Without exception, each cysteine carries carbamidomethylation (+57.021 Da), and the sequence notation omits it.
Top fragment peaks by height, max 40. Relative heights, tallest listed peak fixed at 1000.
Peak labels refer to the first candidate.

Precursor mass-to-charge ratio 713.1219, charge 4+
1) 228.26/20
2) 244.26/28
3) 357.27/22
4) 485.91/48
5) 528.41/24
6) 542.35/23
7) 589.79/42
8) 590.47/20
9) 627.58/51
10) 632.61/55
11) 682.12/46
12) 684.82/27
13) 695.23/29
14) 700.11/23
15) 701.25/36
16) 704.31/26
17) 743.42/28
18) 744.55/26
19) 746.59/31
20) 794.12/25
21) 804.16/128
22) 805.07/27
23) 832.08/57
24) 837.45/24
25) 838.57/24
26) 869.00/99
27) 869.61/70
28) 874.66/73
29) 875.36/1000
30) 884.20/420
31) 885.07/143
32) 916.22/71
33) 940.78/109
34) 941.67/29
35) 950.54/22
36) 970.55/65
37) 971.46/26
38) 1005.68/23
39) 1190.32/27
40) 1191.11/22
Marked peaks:
- y15²⁺, 884.20
- y14²⁺, 804.16
- y16²⁺, 940.78
- y22-H2O³⁺, 869.00
- b8, 970.55
- y11²⁺, 632.61
- b8²⁺, 485.91
- y12²⁺, 682.12
- y13²⁺, 746.59
- y2, 244.26
- b8 iso1, 971.46
- y7, 837.45
- b9²⁺, 542.35
- b2, 228.26
Plausible peptides:
  NIEKELNELCDEVISLLDN[Deamidated]HLLPK (confidence 90%)
Modifications: deamidation on N19 | Elemental formula: C124H205N31O43S | Calculated monoisotopic mass: 2848.4528 Da | Explained intensity: 36% | Backbone bonds with an ion: 9 of 23 | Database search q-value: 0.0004

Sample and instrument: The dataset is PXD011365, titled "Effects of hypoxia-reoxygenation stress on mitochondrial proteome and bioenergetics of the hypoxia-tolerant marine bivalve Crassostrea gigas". Sample species: Magallana gigas. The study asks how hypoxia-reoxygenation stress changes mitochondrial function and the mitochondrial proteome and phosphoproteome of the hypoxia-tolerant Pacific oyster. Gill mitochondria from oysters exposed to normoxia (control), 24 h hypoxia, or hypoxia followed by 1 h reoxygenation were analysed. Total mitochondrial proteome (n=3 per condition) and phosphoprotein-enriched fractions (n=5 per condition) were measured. Conditions of this sample: material: gill mitochondria; extract: phosphoprotein-enriched mitochondrial proteins. The proteins were cleaved with trypsin. Low-resolution MS/MS; allow 0.5 m/z on fragment masses.